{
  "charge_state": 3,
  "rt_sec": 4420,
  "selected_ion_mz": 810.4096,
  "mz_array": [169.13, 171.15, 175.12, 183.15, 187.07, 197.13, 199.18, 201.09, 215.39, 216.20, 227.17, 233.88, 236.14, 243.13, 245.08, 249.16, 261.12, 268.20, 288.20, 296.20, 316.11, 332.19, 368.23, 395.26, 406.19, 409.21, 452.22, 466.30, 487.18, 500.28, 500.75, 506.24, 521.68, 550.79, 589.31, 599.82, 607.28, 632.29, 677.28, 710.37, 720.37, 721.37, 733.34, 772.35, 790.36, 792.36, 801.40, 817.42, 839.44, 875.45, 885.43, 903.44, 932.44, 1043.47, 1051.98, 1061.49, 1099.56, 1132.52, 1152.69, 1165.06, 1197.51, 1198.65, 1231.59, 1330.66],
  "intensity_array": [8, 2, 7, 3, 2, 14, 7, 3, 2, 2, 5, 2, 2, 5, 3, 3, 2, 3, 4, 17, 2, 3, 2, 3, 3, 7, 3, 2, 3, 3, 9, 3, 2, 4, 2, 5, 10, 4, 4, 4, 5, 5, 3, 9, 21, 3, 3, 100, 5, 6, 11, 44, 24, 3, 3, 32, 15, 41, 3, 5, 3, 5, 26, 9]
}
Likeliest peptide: unassigned
Observed mass: 2428.207 Da

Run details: Proteolysis: trypsin. MS2 spectra: HCD, acquired on Orbitrap Fusion Lumos.